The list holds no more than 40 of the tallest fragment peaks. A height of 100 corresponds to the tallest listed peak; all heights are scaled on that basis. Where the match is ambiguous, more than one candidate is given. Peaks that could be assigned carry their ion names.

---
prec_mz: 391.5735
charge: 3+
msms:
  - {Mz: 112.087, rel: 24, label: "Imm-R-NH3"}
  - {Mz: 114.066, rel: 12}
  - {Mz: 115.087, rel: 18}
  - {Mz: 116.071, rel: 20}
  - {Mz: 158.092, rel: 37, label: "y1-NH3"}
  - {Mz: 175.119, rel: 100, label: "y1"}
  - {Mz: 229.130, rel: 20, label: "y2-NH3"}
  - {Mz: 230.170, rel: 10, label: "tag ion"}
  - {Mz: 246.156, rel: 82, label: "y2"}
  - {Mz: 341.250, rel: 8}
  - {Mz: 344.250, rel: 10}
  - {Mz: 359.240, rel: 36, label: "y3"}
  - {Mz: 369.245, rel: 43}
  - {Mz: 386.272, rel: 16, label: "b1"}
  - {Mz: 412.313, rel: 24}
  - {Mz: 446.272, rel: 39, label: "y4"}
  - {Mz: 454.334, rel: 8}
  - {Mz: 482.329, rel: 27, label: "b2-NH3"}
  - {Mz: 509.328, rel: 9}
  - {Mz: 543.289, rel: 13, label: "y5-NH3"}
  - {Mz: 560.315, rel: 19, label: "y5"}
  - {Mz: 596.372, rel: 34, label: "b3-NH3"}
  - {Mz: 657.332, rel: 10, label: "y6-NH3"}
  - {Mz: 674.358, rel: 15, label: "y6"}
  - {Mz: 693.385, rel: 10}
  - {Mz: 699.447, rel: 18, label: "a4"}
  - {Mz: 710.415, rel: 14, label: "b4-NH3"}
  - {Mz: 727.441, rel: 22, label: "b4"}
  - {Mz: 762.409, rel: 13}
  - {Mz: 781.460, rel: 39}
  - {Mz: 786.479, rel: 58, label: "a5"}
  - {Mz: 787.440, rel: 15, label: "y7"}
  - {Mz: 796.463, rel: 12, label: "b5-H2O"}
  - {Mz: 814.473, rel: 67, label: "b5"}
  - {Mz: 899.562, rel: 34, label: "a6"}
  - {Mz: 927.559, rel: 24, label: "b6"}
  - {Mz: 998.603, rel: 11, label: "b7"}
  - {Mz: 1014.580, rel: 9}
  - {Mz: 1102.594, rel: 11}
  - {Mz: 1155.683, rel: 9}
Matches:
- (+229.16)-RLNNSLAR [99%]
PTMs: a TMT 6/10/11-plex tag on the N-terminus; Elemental formula: C46[13C]4H90N17[15N]O14; Share of listed intensity explained: 76%; Cleavages seen: 7 of 7; Neutral mass: 1171.699 Da

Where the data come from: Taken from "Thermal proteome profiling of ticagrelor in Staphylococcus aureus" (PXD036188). The specimen is from Staphylococcus aureus. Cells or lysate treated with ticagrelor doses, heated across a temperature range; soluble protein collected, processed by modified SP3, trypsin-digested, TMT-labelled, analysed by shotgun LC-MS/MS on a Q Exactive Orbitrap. Sample conditions: tmt mix: ticagrelor doses and temperatures (2D thermal proteome profiling). Peptides were produced with trypsin as the protease. What were the spectra measured on? Q Exactive.